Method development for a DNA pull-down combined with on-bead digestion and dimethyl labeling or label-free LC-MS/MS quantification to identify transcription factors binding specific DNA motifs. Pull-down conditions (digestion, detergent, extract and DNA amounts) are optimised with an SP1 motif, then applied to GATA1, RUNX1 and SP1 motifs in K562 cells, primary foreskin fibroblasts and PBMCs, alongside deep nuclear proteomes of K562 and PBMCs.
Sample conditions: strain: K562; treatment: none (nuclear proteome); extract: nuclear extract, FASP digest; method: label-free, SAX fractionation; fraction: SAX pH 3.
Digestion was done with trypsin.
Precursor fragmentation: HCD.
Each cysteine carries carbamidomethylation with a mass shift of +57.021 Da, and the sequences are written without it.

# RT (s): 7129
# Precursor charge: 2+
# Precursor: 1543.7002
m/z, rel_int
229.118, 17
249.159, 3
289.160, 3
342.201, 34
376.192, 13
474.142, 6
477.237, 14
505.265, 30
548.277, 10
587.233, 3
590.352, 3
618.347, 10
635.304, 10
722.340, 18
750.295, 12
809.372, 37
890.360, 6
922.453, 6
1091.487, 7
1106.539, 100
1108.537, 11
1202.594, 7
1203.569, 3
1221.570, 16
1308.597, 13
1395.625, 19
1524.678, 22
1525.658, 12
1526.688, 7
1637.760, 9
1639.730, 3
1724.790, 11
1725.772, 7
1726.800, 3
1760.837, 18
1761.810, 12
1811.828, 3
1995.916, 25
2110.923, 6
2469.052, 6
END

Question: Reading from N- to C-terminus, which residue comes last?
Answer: That is arginine (R).

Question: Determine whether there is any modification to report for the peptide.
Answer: None.

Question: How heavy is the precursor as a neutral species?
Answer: Multiplying (m/z − 1.00728) by 2 gives a neutral mass of 3085.386 Da.

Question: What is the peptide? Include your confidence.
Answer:
* DLIYINDEDPSSSIESSDPSLSSSATSNR (confidence 0.99)

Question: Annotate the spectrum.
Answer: b2 229.118; y2 289.160; b3 342.201; y3 376.192; int(NDED) 474.142; y4 477.237; b4 505.265; y5 548.277; a5 590.352; b5 618.347; y6 635.304; y7 722.340; y8 809.372; y9 922.453; b9 1091.487; y11 1106.539; y12-H2O 1203.569; y12 1221.570; y13 1308.597; y14 1395.625; y15 1524.678; y16 1637.760; y17 1724.790; y18 1811.828; y20 1995.916; y21 2110.923; y24 2469.052

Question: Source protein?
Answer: ETS-related transcription factor Elf-1 (ELF1, P32519), residues 295 to 323.